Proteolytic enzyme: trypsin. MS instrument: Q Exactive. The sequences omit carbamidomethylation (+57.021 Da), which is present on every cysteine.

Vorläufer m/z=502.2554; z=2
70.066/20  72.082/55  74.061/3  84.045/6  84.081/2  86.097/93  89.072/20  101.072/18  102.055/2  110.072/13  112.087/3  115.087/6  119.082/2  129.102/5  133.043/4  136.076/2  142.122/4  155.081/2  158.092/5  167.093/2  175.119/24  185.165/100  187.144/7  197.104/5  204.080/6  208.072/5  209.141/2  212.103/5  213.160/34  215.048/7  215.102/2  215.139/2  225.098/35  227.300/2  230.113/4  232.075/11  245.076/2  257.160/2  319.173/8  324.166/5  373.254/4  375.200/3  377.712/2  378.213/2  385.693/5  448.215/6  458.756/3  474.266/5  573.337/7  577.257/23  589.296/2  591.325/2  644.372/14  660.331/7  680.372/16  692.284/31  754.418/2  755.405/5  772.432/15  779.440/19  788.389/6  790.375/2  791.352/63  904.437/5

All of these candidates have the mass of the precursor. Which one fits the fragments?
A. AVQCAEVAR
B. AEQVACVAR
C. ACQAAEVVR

C fits best.

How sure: 99%
Peak identities:
  175.12 y(1) +R
  373.25 y(3) +VV
  573.34 y(5) +AE
  644.37 y(6) +A
  772.43 y(7) +Q
  232.08 b(2) +AC
  158.09 y(1)-17
  257.16 y(2)-17
  754.42 y(7)-18
  755.41 y(7)-17
  377.71 y(7)-18^2
  204.08 a(2)
  72.08 Imm-V
  84.05 Imm-E-18
  101.07 Imm-Q
  102.06 Imm-E
  112.09 Imm-R-17
  133.04 Imm-C(cam)